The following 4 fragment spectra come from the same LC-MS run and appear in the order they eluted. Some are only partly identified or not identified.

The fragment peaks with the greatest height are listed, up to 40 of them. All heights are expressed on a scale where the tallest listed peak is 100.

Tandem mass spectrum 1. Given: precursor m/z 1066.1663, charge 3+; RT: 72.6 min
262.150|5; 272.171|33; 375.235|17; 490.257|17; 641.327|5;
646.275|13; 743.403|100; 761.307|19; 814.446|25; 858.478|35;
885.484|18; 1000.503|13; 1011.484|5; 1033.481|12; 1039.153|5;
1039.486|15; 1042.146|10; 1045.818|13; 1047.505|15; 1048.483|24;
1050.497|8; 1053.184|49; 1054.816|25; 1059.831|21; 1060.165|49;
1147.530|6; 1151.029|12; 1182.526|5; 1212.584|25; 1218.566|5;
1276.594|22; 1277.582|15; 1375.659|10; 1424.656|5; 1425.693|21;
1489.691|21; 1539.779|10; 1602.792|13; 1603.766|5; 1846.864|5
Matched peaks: 262.150: y2; 375.235: y3; 490.257: y4; 743.403: y7; 814.446: y8; 885.484: y9; 1000.503: y10; 1033.481: b19++; 1060.165: prec-H2O+++; 1276.594: b11-H2O; 1277.582: b11-NH3
Peptide: HEEEMLALRGQTGGDVNVEMDAAPGVDLSR
Confidence in the match: 0.90
Monoisotopic mass: 3195.4925 Da
Organism: Homo sapiens
Residues whose order the peaks leave open: H1-E19, P24-V26, S29-R30

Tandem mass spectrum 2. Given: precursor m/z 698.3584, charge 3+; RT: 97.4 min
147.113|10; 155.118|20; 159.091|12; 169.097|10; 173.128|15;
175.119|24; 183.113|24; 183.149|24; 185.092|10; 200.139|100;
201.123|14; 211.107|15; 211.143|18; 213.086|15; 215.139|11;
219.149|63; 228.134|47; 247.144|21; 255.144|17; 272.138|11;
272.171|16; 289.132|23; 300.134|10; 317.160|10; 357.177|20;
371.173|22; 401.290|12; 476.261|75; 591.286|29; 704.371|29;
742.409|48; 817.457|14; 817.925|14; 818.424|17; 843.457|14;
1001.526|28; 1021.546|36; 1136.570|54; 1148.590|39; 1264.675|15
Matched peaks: 175.119: y1; 183.149: int. PL-CO; 200.139: a2; 211.107: b2-NH3; 211.143: int. PL; 228.134: b2; 255.144: y2-NH3; 272.171: y2; 289.132: int. C(cam)K; 357.177: b3; 371.173: int. PLC(cam); 476.261: y4; 591.286: y5; 704.371: y6; 817.457: y7; 817.925: y14++; 818.424: y14++ isotope; 1021.546: y9; 1136.570: y10; 1264.675: y11
Peptide: NLETPLC(cam)KN(deam)GFLLDGFPR picked at isotope +1
Confidence in the match: 0.90
Monoisotopic mass: 2091.0459 Da
Organism: Homo sapiens
Residues whose order the peaks leave open: N1-L2, P5-C7, G10-F11, G15-F16

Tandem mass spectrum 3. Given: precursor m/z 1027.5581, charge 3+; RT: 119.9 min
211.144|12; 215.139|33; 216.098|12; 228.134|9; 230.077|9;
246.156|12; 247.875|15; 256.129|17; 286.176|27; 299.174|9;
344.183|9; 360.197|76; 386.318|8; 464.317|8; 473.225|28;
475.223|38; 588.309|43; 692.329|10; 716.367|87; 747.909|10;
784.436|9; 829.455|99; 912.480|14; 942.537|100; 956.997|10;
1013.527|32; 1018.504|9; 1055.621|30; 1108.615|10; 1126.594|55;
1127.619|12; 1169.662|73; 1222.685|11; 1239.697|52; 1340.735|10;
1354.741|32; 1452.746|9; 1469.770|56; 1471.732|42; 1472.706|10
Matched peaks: 215.139: b2; 228.134: int. NI; 230.077: int. DN; 246.156: y2; 286.176: int. LTA; 344.183: b3; 360.197: y3; 473.225: b4; 475.223: y4; 588.309: y5; 716.367: y6; 747.909: b13-H2O++; 829.455: y7; 912.480: b16-NH3++; 942.537: y8; 1013.527: b8; 1055.621: y9; 1126.594: b9; 1169.662: y10; 1239.697: b10; 1340.735: b11; 1354.741: y12; 1452.746: y13-NH3; 1469.770: y13
Peptide: TIEELQNK(cam)ILTATVDNANILLQIDNAR
Confidence in the match: 0.70
Competing matches: other (0.30)

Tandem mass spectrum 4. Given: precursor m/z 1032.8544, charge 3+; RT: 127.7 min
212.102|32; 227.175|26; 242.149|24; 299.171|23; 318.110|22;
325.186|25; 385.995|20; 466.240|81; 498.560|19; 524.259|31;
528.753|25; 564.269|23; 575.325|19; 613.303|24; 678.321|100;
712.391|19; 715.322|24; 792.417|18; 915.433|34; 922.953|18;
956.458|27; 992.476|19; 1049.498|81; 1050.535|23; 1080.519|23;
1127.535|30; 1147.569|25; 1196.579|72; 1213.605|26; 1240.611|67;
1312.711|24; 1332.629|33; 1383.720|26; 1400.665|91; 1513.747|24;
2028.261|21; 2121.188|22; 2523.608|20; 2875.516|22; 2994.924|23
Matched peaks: 227.175: int. II; 242.149: int. IQ; 299.171: int. NAI; 325.186: int. NLP; 466.240: y3; 528.753: b9++; 564.269: b10++; 678.321: y5; 715.322: b6; 992.476: y8; 1049.498: y9; 1127.535: b10; 1196.579: y10; 1240.611: b11; 1400.665: y12; 1513.747: y13
Peptide: DNDEKIVQNAIIQTIGFFGSNLPDYQR picked at isotope +1
Confidence in the match: 0.90
Monoisotopic mass: 3094.5360 Da
Organism: Homo sapiens
Residues whose order the peaks leave open: D1-I6, V7-N9, I12-T14, G16-F17, S20-L22, P23-D24, Y25-R27

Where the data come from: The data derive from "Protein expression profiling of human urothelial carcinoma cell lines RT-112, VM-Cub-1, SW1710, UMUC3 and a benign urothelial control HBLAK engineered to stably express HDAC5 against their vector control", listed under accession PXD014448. Organism: Homo sapiens. Sample conditions: strain: HBLAK; material: cultured cells; genotype: empty vector control; health: benign urothelial; medium: CnT-Prime epithelial culture medium. Proteolytic enzyme: trypsin. The instrument in this experiment was Q Exactive; ions were fragmented by HCD.